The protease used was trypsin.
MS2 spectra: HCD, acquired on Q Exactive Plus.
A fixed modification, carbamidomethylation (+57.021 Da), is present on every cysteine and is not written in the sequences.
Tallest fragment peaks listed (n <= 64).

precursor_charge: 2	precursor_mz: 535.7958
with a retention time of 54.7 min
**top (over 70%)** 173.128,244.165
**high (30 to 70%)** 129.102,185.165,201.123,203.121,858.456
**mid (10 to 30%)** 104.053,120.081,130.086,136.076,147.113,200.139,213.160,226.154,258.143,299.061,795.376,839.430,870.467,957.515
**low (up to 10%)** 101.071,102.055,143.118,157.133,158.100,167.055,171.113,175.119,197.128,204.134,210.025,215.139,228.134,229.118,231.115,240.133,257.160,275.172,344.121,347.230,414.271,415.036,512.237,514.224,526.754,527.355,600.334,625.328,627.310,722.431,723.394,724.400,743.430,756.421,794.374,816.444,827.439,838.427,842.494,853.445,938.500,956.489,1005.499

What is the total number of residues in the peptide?
It has 10 residues.

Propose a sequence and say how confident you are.
SLNNDIGIPK
How sure: 99%

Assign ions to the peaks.
129.10 is y1-H2O; 130.09 is y1-NH3; 147.11 is y1; 173.13 is a2; 201.12 is b2; 226.15 is y2-H2O; 244.17 is y2; 344.12 is int NND; 414.27 is y4; 527.36 is y5; 756.42 is y7; 853.45 is y8-NH3; 870.47 is y8

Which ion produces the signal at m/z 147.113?
The m/z 147.113 peak is y1, meaning the last residue (K), charge 1+.

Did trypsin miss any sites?
No.